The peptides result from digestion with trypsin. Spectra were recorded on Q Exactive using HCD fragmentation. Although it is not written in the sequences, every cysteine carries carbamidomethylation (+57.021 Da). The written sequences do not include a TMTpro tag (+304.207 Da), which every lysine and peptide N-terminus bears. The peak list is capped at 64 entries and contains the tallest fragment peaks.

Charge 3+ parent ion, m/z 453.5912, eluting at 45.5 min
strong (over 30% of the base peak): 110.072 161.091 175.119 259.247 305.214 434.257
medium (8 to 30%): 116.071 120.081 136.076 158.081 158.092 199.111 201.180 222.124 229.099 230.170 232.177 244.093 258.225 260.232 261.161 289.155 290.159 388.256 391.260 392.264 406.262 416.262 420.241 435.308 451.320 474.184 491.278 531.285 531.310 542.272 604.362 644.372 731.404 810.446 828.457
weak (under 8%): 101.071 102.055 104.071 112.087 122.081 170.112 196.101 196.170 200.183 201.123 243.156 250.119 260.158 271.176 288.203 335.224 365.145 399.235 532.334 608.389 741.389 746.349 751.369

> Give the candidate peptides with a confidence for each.
EPPSLDQLR, probability 99%

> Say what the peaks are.
101.071 (imm(Q)), 102.055 (imm(E)), 112.087 (imm(R-NH3)), 158.092 (y1-NH3), 175.119 (y1), 271.176 (y2-NH3), 288.203 (y2), 305.214 (cleaved tag), 399.235 (y3-NH3), 406.262 (a1), 416.262 (y3), 434.257 (b1), 531.285 (y4), 531.310 (b2), 644.372 (y5), 731.404 (y6), 810.446 (y7-H2O), 828.457 (y7)

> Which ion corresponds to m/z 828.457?
The identity of the m/z 828.457 peak is y7: the last 7 residues (PSLDQLR), charge 1+.

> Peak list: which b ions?
b1 and b2.